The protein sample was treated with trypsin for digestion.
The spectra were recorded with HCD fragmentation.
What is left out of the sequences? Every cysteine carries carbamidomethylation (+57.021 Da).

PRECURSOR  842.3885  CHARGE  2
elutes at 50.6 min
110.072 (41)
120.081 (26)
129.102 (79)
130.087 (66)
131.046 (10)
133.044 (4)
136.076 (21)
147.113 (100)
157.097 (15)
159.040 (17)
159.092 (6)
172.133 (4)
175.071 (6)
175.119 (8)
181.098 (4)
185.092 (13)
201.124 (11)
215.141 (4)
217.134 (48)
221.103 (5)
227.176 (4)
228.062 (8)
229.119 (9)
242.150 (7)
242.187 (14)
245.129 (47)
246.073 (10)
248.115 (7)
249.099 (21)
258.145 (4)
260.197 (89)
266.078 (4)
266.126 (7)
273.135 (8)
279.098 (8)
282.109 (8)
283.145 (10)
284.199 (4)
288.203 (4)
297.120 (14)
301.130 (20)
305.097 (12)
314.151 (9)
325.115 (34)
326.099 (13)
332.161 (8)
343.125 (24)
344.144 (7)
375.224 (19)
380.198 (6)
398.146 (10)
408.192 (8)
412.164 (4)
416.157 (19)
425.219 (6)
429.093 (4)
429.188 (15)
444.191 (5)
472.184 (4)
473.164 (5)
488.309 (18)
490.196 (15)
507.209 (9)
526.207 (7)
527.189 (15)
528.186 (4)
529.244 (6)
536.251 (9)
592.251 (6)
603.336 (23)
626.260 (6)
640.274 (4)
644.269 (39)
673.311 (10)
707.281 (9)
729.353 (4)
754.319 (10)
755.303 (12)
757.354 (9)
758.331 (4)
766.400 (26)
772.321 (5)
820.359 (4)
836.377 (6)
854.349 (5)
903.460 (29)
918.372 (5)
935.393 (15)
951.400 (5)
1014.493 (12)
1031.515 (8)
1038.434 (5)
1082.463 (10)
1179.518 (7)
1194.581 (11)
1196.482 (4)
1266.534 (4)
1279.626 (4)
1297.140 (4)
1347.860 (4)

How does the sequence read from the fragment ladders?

Precursor m/z = 842.3885, charge = 2+, neutral mass = 1682.762 Da.

y-ion series, C-terminus onward, starting at 19.018 (water plus a proton):
y1 147.113: +128.095 = K
y2 260.197: +113.084 = L/I
y3 375.224: +115.027 = D
y4 488.309: +113.085 = L/I
y5 603.336: +115.027 = D
y6 766.400: +163.064 = Y
y7 903.460: +137.060 = H
y8 1031.515: +128.055 = Q
y9 1194.581: +163.066 = Y
Whole peptide (MH+) minus the last y ion: 489.19 = a stretch of undetermined residues

Reading the b ions from the N-terminus, with a proton (1.007) as the start:
b1 159.040: +158.033 = D with the terminal +43.01
b2 246.073: +87.033 = S
b3 343.125: +97.052 = P
b4 490.196: +147.071 = F
b 918.372: +428.176 = a stretch of undetermined residues

Record: peptide (+43.01)-DSPFYQHYDLDLK, matched; mass 1682.758 Da, calculated. Caveat: nothing in these steps tells L from I.

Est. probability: 99%
Ions assigned: y1 at 147.113; y2 at 260.197; y1-H2O at 129.102; y1-NH3 at 130.087; internal-PF-CO at 217.134; internal-PF at 245.129; imm H at 110.072; b3-H2O at 325.115; y7 at 903.460; y6 at 766.400; imm F at 120.081; b3 at 343.125; y5 at 603.336; imm Y at 136.076; internal-HY at 301.130; y3 at 375.224; internal-HYD at 416.157; y4 at 488.309; b1 at 159.040; internal-YQH at 429.188; internal-SP-CO at 157.097; b4 at 490.196; y2-H2O at 242.187; internal-SP at 185.092; y8-NH3 at 1014.493; y9 at 1194.581; internal-DL-CO at 201.124; a1 at 131.046; internal-PFYQH at 673.311; b2 at 246.073; internal-PFYQ at 536.251; internal-SPF-H2O at 314.151; internal-DL at 229.119; internal-YDLD at 507.209; internal-YD at 279.098; internal-HY-CO at 273.135; internal-SPF at 332.161; b2-H2O at 228.062; y8 at 1031.515; internal-PFY at 408.192; internal-DLD at 344.144; internal-QH at 266.126; internal-HYDL at 529.244; internal-PFYQHY at 836.377; internal-YQHY at 592.251; b7 at 918.372; b4-H2O at 472.184